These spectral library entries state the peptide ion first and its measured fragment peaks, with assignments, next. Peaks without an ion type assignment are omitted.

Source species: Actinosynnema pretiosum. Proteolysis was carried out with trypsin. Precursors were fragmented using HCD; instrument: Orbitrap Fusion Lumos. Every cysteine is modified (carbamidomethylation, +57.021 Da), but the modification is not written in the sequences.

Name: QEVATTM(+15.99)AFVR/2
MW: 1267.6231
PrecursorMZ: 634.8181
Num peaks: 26
101.071 11 a_1
120.081 9 F immonium
158.092 11 y_1-NH3
175.119 52 y_1
230.112 33 a_2
240.097 65 b_2-H2O
241.082 23 b_2-NH3
257.161 17 y_2-NH3
258.107 29 b_2
274.186 11 y_2
339.167 21 b_3-H2O
340.151 19 b_3-NH3
357.179 16 b_3
404.230 12 y_3-NH3
410.203 11 b_4-H2O
421.258 12 y_3
492.296 27 y_4
575.329 16 y_5-CH4SO
626.316 28 prec-NH3++
639.333 9 y_5
676.380 45 y_6-CH4SO
777.426 56 y_7-CH4SO
848.463 100 y_8-CH4SO
912.454 11 y_8
947.532 63 y_9-CH4SO
1076.582 10 y_10-CH4SO
Reliability: 0.99

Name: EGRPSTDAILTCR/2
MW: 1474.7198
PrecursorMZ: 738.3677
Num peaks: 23
112.087 21 R-NH3 immonium
158.092 13 y_1-NH3
169.060 16 b_2-H2O
175.119 58 y_1
315.176 42 a_3
318.123 38 y_2-NH3
343.172 47 b_3
401.168 20 int PSTD
419.171 23 y_3-NH3
436.194 17 y_3
472.203 31 int PSTDA
549.279 24 y_4
662.366 20 y_5
729.364 13 prec-H2O++
733.402 71 y_6
743.330 100 b_7
814.369 58 b_8
899.457 49 a_9
927.459 30 b_9
949.473 25 y_8
1036.509 47 y_9
1115.549 17 y_10-H2O
1133.561 86 y_10
Reliability: 0.99